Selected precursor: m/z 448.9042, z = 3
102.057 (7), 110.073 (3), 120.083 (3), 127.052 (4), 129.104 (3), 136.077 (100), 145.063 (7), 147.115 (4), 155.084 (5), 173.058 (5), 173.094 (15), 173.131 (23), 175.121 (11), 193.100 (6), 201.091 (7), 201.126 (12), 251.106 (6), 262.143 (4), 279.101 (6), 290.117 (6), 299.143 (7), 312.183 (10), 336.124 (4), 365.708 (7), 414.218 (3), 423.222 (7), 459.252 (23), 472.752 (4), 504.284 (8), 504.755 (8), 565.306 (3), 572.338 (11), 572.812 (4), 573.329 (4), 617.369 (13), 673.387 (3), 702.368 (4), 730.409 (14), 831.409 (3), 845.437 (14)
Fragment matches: E immonium = 102.057, H immonium = 110.073, F immonium = 120.083, y1-H2O = 129.104, y1 = 147.115, a2 = 173.094, b2 = 201.091, y2 = 262.143, y8++ = 472.752, y5 = 565.306, y10++ = 572.812, y6 = 702.368, y7 = 831.409
Best candidate: AESLLEHGFVDK 90%
Elemental formula: C60H93N15O20; Monoisotopic mass: 1343.6721 Da; Explained intensity: 17%; Bond coverage: 7 of 11; Source protein: Acetyl-coenzyme A carboxylase carboxyl transferase subunit beta (accD, A0AAW9K127); Protein positions: 254-265; Taxon: Carnobacterium maltaromaticum; Observed mass: 1343.691 Da; Residues the ladder does not order: A1-E2, S3-L4, G8-V10
Another precursor seems to contribute: DGYYDGTIFHR, 3+, precursor 448.55. Ions: b2 = 173.058, y1 = 175.121, y2 = 312.183, b3 = 336.124, y3 = 459.252, y4 = 572.338, y5 = 673.387, y6 = 730.409, y7 = 845.437

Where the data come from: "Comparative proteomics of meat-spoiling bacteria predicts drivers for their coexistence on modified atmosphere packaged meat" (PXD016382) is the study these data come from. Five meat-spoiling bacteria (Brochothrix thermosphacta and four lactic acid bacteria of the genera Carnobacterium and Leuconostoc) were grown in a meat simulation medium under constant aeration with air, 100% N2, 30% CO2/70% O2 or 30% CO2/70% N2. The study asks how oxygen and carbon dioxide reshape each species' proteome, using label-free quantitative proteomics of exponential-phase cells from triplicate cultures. Recorded for this sample: material: bacterial cells; medium: meat simulation medium; time: exponential growth phase. The protease here was trypsin. Instrument and fragmentation method: Q Exactive HF-X, HCD.